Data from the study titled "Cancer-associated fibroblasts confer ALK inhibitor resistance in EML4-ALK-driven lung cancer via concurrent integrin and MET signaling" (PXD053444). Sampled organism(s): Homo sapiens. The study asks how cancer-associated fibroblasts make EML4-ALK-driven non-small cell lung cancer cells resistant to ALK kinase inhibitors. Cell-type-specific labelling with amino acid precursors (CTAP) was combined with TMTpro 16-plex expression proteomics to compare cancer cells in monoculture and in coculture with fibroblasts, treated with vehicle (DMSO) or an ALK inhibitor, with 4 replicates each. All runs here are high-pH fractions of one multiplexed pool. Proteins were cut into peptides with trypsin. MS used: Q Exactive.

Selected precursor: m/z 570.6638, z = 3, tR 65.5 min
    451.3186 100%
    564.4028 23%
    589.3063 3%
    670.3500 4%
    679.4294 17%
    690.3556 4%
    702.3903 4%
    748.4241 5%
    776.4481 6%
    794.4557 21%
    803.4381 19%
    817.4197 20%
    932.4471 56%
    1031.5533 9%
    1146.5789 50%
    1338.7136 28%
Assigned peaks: [(451.3186, "y1"), (564.4028, "y2"), (679.4294, "y3"), (794.4557, "y4"), (748.4241, "y10(2+)"), (690.3556, "b6"), (803.4381, "b7"), (1031.5533, "b9"), (1146.5789, "b10"), (776.4481, "y4-H2O")]
Assignment: TLFGRDLLDDLK[TMTpro]
Confidence: firm
Other possibilities: none
Modifications: a TMTpro tag on K12
Calculated mass: 1708.9684 Da
Precursor mass error: +0.7 ppm
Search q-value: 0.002
Protein: Annexin A5 (ANXA5, P08758)
Organism: Homo sapiens